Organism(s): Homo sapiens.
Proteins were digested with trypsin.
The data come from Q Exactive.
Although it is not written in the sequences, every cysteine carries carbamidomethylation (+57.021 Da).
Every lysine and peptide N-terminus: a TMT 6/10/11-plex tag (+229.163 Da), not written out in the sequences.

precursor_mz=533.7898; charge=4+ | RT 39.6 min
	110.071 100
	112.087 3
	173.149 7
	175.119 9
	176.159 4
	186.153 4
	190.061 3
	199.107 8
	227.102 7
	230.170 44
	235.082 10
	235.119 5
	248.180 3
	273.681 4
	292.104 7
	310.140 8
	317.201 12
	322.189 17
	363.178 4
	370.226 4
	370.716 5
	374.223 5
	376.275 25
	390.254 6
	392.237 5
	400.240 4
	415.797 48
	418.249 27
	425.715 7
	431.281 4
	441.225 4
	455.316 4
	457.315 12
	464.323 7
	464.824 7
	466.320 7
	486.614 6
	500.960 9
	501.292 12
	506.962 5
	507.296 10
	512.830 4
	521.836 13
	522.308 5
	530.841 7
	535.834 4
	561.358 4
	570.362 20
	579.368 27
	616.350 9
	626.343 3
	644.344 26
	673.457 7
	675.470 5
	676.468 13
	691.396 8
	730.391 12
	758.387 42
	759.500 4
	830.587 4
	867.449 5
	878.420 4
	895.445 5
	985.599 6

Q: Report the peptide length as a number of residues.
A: Residues: 12.

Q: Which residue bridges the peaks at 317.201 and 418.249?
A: The match is threonine (T): gap 101.048, residue mass 101.048.

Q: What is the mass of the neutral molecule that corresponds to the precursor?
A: 2131.130 Da, where the mass equals 4 times (m/z − 1.00728).

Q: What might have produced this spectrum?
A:
1) STPENHPET[Phospho]PKK (prob. 99%)

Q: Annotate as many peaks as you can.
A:
110.071  imm(H)
415.797  y3²⁺
230.170  whole tag
758.387  b5
418.249  b2
644.344  b4
376.275  y1
570.362  y6-H3PO4²⁺
521.836  y5-H3PO4²⁺
317.201  b1
457.315  y4-H3PO4²⁺
730.391  a5
616.350  a4
199.107  internal TP
227.102  internal PE
390.254  a2
235.119  internal HP
895.445  b6
867.449  a6
830.587  y3
878.420  b6-NH3
400.240  b2-H2O
455.316  internal PK

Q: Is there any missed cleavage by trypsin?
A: 1 (after K11).